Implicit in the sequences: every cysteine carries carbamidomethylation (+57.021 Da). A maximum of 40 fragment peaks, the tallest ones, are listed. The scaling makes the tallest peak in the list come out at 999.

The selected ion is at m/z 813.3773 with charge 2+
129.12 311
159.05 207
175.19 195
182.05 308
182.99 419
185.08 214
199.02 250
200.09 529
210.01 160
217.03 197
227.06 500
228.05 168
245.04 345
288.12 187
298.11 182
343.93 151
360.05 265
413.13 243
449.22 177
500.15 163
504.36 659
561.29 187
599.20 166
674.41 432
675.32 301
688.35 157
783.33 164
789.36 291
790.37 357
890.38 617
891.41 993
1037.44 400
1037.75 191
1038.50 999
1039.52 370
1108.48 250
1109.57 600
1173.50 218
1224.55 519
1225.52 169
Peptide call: GTDEDAFTDILCLR
ID confidence: 0.99
Modified residues: only the fixed ones; Monoisotopic mass: 1624.7403 Da; Mass error: -0.1 ppm; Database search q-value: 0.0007
Identified fragments:
159.05 b2
175.19 y1
288.12 y2
500.15 b5-18
561.29 y4
674.41 y5
789.36 y6
890.38 y7
1037.44 y8
1108.48 y9

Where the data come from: Peptides were produced with trypsin as the protease. Fragmented using HCD. MS2 resolution: low (0.5 m/z tolerance).